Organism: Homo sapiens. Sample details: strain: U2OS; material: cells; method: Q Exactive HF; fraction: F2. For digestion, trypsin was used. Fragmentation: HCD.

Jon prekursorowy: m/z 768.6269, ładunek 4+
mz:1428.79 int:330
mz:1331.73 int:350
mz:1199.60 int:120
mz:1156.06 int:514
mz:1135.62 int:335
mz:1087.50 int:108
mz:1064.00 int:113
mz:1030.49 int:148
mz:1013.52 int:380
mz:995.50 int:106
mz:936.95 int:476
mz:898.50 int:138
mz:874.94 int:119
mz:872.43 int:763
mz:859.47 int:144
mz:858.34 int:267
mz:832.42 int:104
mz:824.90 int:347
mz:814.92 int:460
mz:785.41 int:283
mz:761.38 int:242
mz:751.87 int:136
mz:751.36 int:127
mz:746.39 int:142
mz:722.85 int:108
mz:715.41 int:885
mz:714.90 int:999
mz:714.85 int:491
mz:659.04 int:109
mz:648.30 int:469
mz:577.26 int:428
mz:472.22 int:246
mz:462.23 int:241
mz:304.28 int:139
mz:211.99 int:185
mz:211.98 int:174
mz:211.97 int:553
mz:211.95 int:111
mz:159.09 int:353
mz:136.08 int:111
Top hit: GELRDTILDWEDSLPDRDLALADEASR
Estimated confidence: confident
PTMs: none; Calculated monoisotopic mass: 3070.4843 Da; Precursor error: -1.9 ppm; Explained intensity: 48%; Protein's organism: Homo sapiens; Neutral mass: 3070.478 Da; Residues whose order the peaks leave open: G1-I7, S13-L14, P15-D18, E24-R27
Fragment matches:
m/z 159.09: imm(W)
m/z 462.23: y4
m/z 577.26: y5
m/z 648.30: y6
m/z 714.85: y13++
m/z 761.38: y7
m/z 785.41: b7
m/z 814.92: y15++
m/z 832.42: y8
m/z 872.43: y16++
m/z 898.50: b8
m/z 936.95: y17++
m/z 1013.52: b9
m/z 1064.00: b18++
m/z 1087.50: y19++
m/z 1156.06: b20++
m/z 1199.60: b10